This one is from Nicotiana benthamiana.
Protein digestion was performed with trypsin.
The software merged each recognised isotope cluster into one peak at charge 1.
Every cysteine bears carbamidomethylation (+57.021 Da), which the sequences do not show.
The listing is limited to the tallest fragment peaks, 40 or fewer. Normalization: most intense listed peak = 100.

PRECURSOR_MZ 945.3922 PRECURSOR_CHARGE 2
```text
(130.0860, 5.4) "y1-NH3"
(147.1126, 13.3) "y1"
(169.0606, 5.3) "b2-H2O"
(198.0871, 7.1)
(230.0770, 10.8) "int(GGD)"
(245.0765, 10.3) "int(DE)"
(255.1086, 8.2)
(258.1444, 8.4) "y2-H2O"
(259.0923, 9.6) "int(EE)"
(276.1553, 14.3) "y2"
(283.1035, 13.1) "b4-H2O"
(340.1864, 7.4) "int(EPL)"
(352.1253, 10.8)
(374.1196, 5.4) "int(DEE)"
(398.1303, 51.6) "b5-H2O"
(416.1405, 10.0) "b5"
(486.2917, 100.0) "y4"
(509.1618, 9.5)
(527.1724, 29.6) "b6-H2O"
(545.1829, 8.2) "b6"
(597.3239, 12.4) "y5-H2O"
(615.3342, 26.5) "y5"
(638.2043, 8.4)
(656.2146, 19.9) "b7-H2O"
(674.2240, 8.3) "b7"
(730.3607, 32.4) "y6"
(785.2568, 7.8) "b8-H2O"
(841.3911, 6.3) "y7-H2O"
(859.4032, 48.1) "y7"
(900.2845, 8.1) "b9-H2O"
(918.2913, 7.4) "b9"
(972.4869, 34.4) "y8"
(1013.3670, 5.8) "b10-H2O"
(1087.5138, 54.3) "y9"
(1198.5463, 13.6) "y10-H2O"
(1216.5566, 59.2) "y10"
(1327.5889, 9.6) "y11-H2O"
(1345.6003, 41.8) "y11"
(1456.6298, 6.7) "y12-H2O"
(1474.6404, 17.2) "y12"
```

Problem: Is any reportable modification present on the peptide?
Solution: No modification to report.

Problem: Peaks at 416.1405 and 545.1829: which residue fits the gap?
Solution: The separation is 129.0424, consistent with glutamate (E) at residue mass 129.0426.

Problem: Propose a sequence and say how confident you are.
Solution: EGGGDEEEDLEDEPLEK, 99%

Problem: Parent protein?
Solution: UBP1-associated protein 2B-like (LOC104223859, A0A1U7W8Y9, Nicotiana sylvestris), residues 102 to 118.